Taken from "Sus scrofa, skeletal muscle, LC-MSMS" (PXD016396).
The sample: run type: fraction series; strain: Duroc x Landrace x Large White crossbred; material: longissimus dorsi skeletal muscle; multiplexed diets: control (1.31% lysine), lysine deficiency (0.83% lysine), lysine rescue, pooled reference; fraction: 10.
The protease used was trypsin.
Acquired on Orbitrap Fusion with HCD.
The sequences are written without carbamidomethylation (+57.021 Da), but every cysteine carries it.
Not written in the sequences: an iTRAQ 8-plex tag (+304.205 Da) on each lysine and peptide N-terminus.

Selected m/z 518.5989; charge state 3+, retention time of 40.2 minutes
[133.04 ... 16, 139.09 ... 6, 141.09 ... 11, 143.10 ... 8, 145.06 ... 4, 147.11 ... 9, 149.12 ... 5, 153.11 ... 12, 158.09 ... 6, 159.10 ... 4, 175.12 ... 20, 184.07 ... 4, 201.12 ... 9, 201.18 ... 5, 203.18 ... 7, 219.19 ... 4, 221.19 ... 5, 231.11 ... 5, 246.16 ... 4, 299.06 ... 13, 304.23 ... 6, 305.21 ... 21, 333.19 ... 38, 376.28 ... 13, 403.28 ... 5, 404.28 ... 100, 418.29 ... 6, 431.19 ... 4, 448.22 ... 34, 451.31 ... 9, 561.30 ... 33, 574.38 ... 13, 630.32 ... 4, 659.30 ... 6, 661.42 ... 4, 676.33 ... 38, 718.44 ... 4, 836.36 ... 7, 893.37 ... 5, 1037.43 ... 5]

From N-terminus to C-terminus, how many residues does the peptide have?
Its length is 12 residues.

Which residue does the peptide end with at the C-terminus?
Arginine (R).

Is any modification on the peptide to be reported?
Yes (deamidation on N7).

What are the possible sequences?
VIGSGCN[Deamidated]LDSAR
Reliability: near certain
Also possible: none close

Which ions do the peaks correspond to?
y1 = 175.12, y2 = 246.16, y3 = 333.19, y4 = 448.22, y5 = 561.30, y6 = 676.33, y7 = 836.36, y8 = 893.37, y10 = 1037.43, b3 = 574.38, b4 = 661.42, b5 = 718.44, y1-NH3 = 158.09, y4-NH3 = 431.19, y6-NH3 = 659.30, a1 = 376.28, int(GS) = 145.06, C(cam) immonium = 133.04

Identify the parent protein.
L-lactate dehydrogenase C chain (LDHC, Q9TSX5), residues 158 to 169 (shared; other genes: 10).